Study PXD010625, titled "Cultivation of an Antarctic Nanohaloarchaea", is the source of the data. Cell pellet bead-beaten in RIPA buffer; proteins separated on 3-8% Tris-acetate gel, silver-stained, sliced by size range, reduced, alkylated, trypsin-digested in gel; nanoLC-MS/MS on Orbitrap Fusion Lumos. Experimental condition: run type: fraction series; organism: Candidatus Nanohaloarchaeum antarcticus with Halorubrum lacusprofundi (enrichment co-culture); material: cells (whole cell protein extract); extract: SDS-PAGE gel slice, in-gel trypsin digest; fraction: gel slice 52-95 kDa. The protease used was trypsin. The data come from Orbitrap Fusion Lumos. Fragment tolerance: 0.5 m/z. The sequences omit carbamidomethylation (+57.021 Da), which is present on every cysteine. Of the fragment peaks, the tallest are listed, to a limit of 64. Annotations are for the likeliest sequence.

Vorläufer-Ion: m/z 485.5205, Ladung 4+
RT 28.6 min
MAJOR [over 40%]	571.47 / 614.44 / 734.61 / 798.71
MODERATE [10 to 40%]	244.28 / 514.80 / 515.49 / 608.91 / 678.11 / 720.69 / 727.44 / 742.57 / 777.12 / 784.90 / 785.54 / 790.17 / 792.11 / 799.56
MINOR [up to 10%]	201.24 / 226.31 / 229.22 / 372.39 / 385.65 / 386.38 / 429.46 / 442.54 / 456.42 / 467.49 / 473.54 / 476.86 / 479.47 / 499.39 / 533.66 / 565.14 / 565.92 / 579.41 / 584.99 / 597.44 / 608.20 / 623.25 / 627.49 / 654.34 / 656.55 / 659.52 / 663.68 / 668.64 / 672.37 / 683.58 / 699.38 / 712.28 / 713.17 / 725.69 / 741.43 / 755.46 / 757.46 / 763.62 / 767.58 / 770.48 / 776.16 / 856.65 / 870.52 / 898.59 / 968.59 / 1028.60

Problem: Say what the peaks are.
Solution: 244.28 y2+ +PK, 1028.60 y9+, 514.80 y9++, 571.47 y10++ +I, 614.44 y16+++, 229.22 b2+ +VE, 727.44 b6+, 798.71 b7+ +A, 456.42 b8++ +I, 968.59 b9+ +G, 741.43 b13++, 792.11 b14++ +T, 201.24 a2+, 699.38 a6+, 770.48 a7+

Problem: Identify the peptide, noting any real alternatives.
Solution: VEIRDNAIGLDRETIPK (0.99)

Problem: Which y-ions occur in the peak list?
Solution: y2, y9, y10 and y16.

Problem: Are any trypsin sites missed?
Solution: 2, C-terminal to R4 and R12.

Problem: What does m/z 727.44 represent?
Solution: m/z 727.44 is assigned as b6+, that is, the first 6 residues (VEIRDN), charge 1+.